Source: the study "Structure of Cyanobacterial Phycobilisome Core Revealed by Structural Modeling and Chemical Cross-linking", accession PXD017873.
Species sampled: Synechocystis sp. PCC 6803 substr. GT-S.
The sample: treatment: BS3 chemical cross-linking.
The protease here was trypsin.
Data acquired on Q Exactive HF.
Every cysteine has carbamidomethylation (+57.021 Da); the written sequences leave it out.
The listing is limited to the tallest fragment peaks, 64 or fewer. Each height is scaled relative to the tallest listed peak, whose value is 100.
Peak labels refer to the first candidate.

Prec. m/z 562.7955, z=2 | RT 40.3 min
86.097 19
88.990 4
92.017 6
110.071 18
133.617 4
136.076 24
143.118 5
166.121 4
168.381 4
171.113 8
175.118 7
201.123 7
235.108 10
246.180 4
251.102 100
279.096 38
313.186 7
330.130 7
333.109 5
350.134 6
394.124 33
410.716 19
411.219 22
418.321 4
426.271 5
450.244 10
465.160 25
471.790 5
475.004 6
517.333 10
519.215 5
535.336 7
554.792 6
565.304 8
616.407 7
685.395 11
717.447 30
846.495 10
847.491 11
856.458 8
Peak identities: 246.180 (y2) | 517.333 (y5) | 616.407 (y6) | 717.447 (y7) | 846.495 (y8) | 279.096 (b2) | 251.102 (a2) | 143.118 (internal-VA-CO) | 171.113 (internal-VA) | 201.123 (internal-TV) | 136.076 (imm Y) | 847.491 (y8 iso1)
Possible peptides:
- DYETVTVAVK | 0.99
Monoisotopic mass: 1123.5761 Da | Protein: Slr0907 protein (slr0907, Q55374) | Protein positions: 897-906 | Taxon: Synechocystis sp. | Neutral mass: 1123.576 Da | Order not fixed by the main ion series: D1-Y2, T6-A8, V9-K10